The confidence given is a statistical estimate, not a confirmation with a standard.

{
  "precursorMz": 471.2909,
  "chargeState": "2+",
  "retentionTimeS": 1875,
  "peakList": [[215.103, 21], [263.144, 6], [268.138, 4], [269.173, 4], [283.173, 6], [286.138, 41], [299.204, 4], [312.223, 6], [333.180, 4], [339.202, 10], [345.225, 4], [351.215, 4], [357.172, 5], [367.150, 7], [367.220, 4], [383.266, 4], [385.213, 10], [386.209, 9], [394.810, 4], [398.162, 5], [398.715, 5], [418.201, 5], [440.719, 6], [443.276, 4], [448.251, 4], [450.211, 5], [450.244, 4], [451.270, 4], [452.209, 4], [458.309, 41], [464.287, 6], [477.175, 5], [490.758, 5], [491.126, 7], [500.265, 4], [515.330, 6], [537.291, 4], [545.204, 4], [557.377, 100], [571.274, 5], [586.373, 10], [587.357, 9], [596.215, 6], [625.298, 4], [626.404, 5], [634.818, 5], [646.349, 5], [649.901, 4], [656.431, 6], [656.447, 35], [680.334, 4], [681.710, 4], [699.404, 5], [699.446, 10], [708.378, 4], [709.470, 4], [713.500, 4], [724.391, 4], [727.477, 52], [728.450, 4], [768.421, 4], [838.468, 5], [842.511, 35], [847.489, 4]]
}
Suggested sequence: VDAVVIVAR
How sure: 99%
Modifications: none | Formula: C42H76N12O12 | Monoisotopic mass: 940.5706 Da | Mass error: -3.5 ppm | Explained intensity: 55% | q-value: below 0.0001 | From protein: TonB dependent receptor (CCNA_02743, A0A0H3C9W4) | Location: 36-44 | Protein's organism: Caulobacter vibrioides | Stretches of unproven order: V7-R9
Fragment matches:
345.225 → y3
458.309 → y4
557.377 → y5
656.447 → y6
727.477 → y7
842.511 → y8
215.103 → b2
286.138 → b3
385.213 → b4
383.266 → internal AVVI

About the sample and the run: Derived from Caulobacter vibrioides NA1000. Sample details: strain: NA1000; material: whole cells. Peptides were generated by digestion with trypsin. Data were collected on timsTOF Pro.